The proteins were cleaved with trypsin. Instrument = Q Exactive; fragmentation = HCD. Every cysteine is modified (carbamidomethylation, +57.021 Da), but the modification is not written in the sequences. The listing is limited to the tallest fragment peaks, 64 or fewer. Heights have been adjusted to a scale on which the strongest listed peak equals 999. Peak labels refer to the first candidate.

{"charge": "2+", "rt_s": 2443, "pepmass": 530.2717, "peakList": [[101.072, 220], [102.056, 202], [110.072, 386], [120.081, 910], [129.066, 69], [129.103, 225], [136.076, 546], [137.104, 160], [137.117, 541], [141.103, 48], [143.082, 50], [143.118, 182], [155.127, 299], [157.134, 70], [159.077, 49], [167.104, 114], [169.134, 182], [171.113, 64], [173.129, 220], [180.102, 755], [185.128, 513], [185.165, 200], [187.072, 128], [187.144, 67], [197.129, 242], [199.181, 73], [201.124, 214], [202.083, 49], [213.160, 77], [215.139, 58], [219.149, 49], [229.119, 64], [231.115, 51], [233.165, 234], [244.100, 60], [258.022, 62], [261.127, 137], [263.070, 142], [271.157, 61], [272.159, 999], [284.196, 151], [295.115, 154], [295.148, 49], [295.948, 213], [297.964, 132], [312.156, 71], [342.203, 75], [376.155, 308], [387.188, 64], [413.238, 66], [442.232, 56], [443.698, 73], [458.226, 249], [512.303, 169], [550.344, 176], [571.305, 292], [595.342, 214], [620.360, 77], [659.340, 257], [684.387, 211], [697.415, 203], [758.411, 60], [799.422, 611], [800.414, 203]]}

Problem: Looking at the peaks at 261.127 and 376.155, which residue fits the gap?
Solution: gap=115.028; residue=aspartate (D); residue mass=115.027

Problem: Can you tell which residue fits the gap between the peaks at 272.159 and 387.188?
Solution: The step is 115.029; aspartate (D) has residue mass 115.027 and matches it.

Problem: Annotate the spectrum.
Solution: y_1 (185.128) | y_2 (272.159) | y_3 (387.188) | y_4 (458.226) | y_5 (571.305) | y_6 (684.387) | y_7 (799.422) | b_2 (261.127) | b_3 (376.155) | b_2-CH4SO (197.129) | b_3-CH4SO (312.156) | internal DLL (342.203) | internal DLLA (413.238)

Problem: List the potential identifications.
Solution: LM[Oxidation]DLLADSR[Label:13C(6)15N(4)] (confidence 99%)